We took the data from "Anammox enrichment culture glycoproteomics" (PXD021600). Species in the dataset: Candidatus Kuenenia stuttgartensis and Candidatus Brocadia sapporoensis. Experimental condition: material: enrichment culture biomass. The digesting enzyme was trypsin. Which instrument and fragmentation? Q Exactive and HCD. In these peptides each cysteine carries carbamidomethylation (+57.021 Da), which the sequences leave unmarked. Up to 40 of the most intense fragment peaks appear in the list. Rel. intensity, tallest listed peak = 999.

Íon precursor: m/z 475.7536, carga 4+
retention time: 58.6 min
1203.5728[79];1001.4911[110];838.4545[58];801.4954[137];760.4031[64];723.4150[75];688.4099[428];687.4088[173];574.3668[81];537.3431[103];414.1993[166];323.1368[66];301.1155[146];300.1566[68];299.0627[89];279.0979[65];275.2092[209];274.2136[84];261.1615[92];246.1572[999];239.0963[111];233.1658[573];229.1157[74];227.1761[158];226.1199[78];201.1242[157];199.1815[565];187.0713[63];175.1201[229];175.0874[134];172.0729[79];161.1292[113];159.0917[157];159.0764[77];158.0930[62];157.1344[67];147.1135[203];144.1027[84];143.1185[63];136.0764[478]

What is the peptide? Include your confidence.
ILIDNKW[Oxidation]YDADYVKK
Estimated confidence: probable, 90%

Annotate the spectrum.
199.1815,a2
136.0764,immonium Y
275.2092,y2
147.1135,y1
227.1761,b2
159.0917,immonium W
1001.4911,y8
537.3431,y4
1203.5728,y9
723.4150,y6

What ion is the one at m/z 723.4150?
What appears at m/z 723.4150 is y6, namely the last 6 residues (ADYVKK), charge 1+.

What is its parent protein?
Nitrite oxidoreductase subunit A (narG, Q1PZD8, Kuenenia stuttgartiensis), residues 365 to 379.

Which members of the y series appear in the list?
y1, y2, y4, y6, y8 and y9.

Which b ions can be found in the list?
b2.